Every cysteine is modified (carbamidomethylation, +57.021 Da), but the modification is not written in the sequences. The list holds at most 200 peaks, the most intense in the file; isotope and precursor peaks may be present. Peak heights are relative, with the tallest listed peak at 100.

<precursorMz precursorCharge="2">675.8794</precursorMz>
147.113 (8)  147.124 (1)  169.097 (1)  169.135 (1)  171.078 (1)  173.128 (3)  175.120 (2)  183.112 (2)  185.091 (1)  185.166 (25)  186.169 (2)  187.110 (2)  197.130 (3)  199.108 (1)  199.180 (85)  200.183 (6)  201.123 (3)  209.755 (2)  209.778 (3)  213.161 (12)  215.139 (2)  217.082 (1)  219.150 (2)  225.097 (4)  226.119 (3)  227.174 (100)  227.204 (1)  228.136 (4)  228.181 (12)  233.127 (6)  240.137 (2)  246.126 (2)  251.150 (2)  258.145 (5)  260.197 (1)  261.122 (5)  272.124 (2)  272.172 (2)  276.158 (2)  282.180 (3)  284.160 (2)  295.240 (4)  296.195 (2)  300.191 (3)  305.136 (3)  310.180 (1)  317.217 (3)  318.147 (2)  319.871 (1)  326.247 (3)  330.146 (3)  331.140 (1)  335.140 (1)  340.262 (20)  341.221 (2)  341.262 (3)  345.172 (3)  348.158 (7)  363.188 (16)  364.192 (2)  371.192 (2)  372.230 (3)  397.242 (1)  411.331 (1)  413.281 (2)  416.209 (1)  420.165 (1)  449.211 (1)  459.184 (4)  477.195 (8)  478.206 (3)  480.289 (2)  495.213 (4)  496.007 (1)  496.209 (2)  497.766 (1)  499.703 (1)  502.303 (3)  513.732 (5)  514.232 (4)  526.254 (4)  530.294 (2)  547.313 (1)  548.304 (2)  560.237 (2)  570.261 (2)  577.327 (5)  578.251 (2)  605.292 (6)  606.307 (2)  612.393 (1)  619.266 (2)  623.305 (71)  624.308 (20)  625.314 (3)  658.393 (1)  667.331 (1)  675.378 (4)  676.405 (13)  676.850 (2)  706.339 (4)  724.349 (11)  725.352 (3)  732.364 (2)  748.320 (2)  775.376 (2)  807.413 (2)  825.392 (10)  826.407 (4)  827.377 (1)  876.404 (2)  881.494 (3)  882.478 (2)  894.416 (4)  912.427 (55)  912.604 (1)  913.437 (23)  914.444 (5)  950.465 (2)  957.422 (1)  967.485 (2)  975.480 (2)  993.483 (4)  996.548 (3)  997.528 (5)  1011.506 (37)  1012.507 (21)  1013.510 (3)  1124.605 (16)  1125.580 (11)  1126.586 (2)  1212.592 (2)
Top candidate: LLIVSTTPYSEK - near certain
PTMs: none; Calculated monoisotopic mass: 1349.7442 Da; Explained intensity: 73%; Bond coverage: 10 of 11; Taxon: Homo sapiens; Neutral mass: 1349.744 Da
Peak identities: b2 227.17, a2 199.18, y5 623.31, y8 912.43, y9 1011.51, int IV-CO 185.17, y8 13C 913.44, y9 13C 1012.51, y5 13C 624.31, b3 340.26, y10 1124.61, y3 363.19, int IV 213.16, y6 724.35, y7 825.39, y1 147.11, int PYS 348.16, int PY-CO 233.13, y5-H2O 605.29, a2 13C 200.18, y8 13C2 914.44, int PY 261.12, y2-H2O 258.15, y4 526.25, y8-H2O 894.42, y9-H2O 993.48, y6-H2O 706.34, int IVS-H2O 282.18, int IVS 300.19, y6 13C 725.35, y9 13C2 1013.51, int PYS-H2O 330.15, b3 13C 341.26, int LIV 326.25, y5 13C2 625.31, y3-H2O 345.17, y3 13C 364.19, int IV-CO 13C 186.17, y2 276.16, int TP 199.11, int SE 217.08

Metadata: The analysed material came from Homo sapiens. The sample: material: seminal plasma; clinical group: healthy normozoospermic fertile. The enzyme used for digestion was trypsin. Spectra were acquired on Q Exactive HF.